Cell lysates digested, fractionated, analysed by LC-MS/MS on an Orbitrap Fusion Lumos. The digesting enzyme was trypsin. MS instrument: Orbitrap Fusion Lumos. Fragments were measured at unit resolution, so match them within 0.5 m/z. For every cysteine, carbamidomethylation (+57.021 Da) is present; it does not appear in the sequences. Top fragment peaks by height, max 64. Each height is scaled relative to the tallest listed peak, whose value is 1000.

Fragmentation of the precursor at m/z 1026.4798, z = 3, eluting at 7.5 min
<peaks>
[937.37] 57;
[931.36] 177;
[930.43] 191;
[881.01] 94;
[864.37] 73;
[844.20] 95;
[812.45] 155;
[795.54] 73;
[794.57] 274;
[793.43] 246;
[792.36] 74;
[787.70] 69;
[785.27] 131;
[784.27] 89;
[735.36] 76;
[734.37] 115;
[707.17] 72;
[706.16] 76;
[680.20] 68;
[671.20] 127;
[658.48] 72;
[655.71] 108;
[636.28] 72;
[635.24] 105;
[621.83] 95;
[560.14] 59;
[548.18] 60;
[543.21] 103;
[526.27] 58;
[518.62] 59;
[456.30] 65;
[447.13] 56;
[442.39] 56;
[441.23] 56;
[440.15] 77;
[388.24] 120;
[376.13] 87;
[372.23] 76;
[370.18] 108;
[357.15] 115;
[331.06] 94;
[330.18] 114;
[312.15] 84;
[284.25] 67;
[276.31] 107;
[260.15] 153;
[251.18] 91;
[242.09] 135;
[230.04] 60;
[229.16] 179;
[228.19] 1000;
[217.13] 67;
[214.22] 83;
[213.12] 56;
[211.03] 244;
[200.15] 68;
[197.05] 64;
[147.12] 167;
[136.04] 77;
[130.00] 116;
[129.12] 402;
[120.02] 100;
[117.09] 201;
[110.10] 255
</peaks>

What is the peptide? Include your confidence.
1) VQIDTFKENENGEYTEHLHSASCQIK: 0.99

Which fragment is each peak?
228.19 (b2), 129.12 (y1-H2O), 110.10 (immonium H), 793.43 (y7), 211.03 (b2-NH3), 930.43 (y8), 147.12 (y1), 260.15 (y2), 242.09 (y2-H2O), 388.24 (y3), 370.18 (y3-H2O), 635.24 (y5), 120.02 (immonium F), 844.20 (b22^3), 136.04 (immonium Y), 200.15 (a2), 456.30 (b4), 548.18 (y4), 937.37 (y16^2)

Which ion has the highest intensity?
m/z 228.19: b2, the first 2 residues (VQ), charge 1+.

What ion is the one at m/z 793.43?
The ion at m/z 793.43 is y7, corresponding to the last 7 residues (SASCQIK), charge 1+.